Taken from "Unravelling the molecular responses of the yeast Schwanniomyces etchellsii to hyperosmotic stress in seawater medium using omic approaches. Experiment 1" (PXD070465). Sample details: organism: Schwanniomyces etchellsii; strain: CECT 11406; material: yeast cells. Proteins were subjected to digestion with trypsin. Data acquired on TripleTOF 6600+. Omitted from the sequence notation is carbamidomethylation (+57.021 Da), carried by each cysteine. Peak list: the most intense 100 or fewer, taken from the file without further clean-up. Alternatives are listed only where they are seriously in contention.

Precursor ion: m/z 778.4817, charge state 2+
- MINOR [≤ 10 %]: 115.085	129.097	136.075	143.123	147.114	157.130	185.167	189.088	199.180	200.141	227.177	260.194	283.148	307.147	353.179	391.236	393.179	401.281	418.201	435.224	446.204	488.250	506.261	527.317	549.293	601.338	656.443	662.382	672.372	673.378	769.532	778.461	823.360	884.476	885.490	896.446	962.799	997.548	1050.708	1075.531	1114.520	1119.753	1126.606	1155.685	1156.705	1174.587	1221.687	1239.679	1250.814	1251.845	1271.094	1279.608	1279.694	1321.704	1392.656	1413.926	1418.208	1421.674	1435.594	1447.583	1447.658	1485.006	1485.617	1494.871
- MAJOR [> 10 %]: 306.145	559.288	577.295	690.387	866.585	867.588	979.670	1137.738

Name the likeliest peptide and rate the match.
AAYLSAIPLAAILIR - 0.99

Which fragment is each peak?
y3 at 401.281; y6 at 656.443; y7 at 769.532; y8 at 866.585; y9 at 979.670; y10 at 1050.708; y11 at 1137.738; y12 at 1250.814; b3 at 306.145; b5 at 506.261; b6 at 577.295; b7 at 690.387; b12 at 1155.685; b5-H2O at 488.250; b6-H2O at 559.288; b7-H2O at 672.372; a2 at 115.085; int IL-CO at 199.180; int IL at 227.177; int AYLS at 435.224; immonium Y at 136.075; b3 iso1 at 307.147; b7-H2O iso1 at 673.378; y8 iso1 at 867.588